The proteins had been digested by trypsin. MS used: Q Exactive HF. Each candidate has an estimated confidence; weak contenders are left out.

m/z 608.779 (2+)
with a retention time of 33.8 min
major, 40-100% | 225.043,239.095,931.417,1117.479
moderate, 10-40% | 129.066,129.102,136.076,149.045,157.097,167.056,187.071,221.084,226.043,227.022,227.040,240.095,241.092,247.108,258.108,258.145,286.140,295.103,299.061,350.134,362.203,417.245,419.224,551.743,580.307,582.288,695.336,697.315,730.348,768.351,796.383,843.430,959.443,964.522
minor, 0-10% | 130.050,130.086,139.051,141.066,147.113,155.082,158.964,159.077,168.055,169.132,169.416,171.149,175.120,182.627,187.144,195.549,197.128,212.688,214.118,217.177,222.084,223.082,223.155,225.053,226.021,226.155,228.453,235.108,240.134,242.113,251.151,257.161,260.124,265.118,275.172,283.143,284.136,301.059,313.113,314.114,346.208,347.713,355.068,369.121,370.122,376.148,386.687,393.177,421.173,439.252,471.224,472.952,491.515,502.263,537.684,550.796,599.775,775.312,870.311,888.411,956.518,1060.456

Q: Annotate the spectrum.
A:
ion	m/z
y1	147.113
y2	275.172
y3	362.203
y4	419.224
y5	582.288
y6	697.315
y7	768.351
y8	931.417
y9	1060.456
y10	1117.479
b2	157.097
b3	286.140
y1-17	130.086
y2-18	257.161
a2	129.102
a3	258.145
p-18^2+	599.775
GEY internal	350.134
GEYA internal	421.173
imm Y	136.076

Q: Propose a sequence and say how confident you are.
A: VGEYADYGSQK
Chance of being right: 0.99

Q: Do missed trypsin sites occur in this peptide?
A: None were missed.

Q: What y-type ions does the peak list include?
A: y1, y2, y3, y4, y5, y6, y7, y8, y9 and y10.

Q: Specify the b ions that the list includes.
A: b2 and b3.